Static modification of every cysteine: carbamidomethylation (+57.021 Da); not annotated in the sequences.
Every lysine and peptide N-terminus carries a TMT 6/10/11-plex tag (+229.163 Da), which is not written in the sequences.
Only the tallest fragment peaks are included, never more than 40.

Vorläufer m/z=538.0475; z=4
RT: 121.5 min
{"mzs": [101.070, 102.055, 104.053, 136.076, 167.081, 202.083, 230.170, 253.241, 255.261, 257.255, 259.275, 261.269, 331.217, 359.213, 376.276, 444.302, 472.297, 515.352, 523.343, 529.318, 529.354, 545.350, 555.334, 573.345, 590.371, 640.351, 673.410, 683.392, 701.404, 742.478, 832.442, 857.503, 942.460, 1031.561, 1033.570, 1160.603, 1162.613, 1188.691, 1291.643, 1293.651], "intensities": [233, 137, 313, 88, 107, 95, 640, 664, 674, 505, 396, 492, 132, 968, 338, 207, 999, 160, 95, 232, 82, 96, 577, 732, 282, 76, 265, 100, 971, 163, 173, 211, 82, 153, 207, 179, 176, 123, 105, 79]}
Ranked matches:
1) EITQMESNIDNLRK (prob. 99%)
Elemental formula: C85[13C]8H159N23[15N]2O30S
Bonds covered: 7 of 13
Order not fixed by the main ion series: S7-R13
Peak assignments:
- 472.297: b2
- 701.404: b4
- 359.213: b1
- 573.345: b3
- 230.170: intact tag
- 555.334: b3-H2O
- 376.276: y1
- 104.053: M immonium
- 673.410: a4
- 101.070: Q immonium
- 857.503: y5-NH3
- 444.302: a2
- 832.442: b5
- 742.478: y4-NH3
- 515.352: y2-NH3
- 102.055: E immonium
- 331.217: a1
- 1188.691: y8
- 683.392: b4-H2O
- 545.350: a3
- 202.083: SN internal

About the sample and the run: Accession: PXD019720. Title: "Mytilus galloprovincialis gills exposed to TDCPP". Sample origin: Mytilus galloprovincialis. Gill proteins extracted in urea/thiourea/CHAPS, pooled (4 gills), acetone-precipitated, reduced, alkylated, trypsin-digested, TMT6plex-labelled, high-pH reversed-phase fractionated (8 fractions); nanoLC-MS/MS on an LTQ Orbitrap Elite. Conditions of this sample: run type: fraction series; material: gills; mixed conditions: control, solvent control (acetone) and TDCPP 10 µg/L at 7 and 28 days; extract: high pH reversed-phase peptide fraction; fraction: fraction 4. Digestion protease: trypsin. The measurements were made on LTQ Orbitrap Elite.